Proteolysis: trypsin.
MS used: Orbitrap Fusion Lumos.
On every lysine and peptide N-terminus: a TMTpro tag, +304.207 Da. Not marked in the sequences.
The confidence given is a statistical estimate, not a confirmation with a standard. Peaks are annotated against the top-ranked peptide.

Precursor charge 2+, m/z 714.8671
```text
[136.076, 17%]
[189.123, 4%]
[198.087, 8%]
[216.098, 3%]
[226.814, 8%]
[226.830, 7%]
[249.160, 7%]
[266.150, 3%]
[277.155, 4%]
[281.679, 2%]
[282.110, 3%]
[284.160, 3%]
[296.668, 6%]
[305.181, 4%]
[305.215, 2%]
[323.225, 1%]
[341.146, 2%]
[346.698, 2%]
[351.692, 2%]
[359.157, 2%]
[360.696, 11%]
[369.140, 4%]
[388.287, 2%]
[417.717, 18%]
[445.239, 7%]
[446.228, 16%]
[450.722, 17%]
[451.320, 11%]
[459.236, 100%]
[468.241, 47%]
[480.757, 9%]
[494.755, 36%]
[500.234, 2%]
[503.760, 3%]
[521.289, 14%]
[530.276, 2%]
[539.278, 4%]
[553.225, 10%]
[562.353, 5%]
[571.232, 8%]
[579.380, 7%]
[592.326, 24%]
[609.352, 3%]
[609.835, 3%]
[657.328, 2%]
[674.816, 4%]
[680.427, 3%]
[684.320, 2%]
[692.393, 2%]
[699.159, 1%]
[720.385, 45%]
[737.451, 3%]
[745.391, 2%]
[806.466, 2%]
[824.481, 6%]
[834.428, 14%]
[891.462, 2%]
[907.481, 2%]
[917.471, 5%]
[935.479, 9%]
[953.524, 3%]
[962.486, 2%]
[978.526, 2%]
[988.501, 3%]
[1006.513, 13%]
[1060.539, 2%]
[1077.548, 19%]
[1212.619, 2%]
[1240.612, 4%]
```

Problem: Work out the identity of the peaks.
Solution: y2 189.123 | b2 521.289 | b3 592.326 | b4 720.385 | b5 834.428 | b6 935.479 | b7 1006.513 | b8 1077.548 | b9 1240.612 | b6-H2O 917.471 | b7-H2O 988.501 | a4 692.393 | a6 907.481 | a9 1212.619 | Y immonium 136.076 | whole tag 305.215

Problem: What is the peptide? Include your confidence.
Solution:
1. TDAQNTAAYIG [very high]

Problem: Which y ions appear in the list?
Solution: y2.

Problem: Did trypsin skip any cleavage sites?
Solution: None were missed.